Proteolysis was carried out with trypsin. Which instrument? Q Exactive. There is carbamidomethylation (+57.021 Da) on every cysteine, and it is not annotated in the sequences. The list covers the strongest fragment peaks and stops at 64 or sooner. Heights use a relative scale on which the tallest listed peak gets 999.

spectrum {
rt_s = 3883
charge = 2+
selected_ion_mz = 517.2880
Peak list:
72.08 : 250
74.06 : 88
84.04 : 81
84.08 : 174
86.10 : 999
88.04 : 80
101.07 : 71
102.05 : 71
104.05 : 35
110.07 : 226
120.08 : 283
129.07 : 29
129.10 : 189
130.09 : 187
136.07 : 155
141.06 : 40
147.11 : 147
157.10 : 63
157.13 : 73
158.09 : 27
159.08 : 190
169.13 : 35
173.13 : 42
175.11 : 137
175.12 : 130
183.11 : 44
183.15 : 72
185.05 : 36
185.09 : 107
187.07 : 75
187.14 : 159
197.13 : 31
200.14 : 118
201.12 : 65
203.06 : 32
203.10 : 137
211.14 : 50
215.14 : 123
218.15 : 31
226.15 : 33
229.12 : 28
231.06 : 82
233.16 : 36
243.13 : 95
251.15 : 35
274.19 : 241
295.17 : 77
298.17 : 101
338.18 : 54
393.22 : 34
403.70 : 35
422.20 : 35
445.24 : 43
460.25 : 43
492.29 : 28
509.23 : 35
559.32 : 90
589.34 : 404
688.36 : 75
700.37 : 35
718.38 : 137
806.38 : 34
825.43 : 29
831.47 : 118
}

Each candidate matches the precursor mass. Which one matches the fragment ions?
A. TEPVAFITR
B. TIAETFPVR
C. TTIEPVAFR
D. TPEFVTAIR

The answer is C. Matched b and y ions by option: 1 for A, 3 for B, 8 for C and 1 for D.

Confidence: 99%
Peak identities: 72.08: Imm-V | 74.06: a1 | 84.04: Imm-E-H2O | 86.10: Imm-L/I | 102.05: Imm-E | 120.08: Imm-F | 158.09: y1-NH3 | 169.13: int PV-CO | 175.11: a2 | 175.12: y1 | 185.09: b2-H2O | 187.14: int TI-CO | 197.13: int PV | 203.10: b2 | 215.14: int TI | 243.13: int IE | 295.17: y5++ | 298.17: b3-H2O | 393.22: y3 | 492.29: y4 | 589.34: y5 | 700.37: y6-H2O | 718.38: y6 | 831.47: y7